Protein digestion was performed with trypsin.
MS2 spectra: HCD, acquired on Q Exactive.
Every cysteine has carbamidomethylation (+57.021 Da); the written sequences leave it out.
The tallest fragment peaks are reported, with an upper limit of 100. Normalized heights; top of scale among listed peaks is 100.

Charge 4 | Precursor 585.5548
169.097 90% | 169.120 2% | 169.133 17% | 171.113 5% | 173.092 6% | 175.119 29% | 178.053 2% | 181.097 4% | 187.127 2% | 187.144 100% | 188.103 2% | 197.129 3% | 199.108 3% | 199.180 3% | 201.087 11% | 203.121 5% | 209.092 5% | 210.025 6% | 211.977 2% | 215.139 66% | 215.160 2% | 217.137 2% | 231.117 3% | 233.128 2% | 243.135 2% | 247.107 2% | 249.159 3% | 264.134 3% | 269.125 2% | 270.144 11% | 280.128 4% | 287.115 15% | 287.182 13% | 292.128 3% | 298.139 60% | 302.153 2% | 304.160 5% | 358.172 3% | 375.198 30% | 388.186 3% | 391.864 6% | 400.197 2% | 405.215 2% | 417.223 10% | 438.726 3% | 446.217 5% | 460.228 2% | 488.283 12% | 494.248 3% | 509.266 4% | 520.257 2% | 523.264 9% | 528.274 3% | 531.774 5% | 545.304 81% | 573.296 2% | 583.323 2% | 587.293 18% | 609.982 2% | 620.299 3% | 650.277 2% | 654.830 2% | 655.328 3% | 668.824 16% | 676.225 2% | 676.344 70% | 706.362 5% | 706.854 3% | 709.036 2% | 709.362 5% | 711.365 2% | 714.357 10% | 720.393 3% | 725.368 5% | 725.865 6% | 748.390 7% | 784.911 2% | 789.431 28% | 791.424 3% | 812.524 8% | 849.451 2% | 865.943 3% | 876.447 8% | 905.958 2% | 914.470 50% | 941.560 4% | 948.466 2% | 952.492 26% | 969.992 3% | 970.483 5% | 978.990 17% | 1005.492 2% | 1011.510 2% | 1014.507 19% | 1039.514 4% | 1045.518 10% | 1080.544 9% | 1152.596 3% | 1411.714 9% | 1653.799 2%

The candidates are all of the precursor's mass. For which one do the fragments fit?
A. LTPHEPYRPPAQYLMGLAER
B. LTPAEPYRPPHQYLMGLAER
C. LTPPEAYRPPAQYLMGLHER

Answer: B

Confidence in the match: confident
What each peak is: {"175.119": "y1", "304.160": "y2", "375.198": "y3", "188.103": "y3²⁺", "488.283": "y4", "545.304": "y5", "676.344": "y6", "789.431": "y7", "952.492": "y8", "1080.544": "y9", "1411.714": "y12", "706.362": "y12²⁺", "865.943": "y14²⁺", "914.470": "y15²⁺", "609.982": "y15³⁺", "978.990": "y16²⁺", "1014.507": "y17²⁺", "215.139": "b2", "358.172": "y3-NH3", "528.274": "y5-NH3", "531.774": "y9-H2O²⁺", "905.958": "y15-NH3²⁺", "969.992": "y16-H2O²⁺", "970.483": "y16-NH3²⁺", "197.129": "b2-H2O", "187.144": "a2", "169.097": "int. PA", "171.113": "int. GL", "173.092": "int. AE-CO", "181.097": "int. TP-H2O", "199.108": "int. TP", "201.087": "int. AE", "264.134": "int. QY-CO", "270.144": "int. TPA", "280.128": "int. PAE-H2O", "292.128": "int. QY", "298.139": "int. PAE", "302.153": "int. LMG", "405.215": "int. QYL", "417.223": "int. PYR", "460.228": "int. PPHQ", "714.357": "int. PAEPYR", "748.390": "int. PYRPPH"}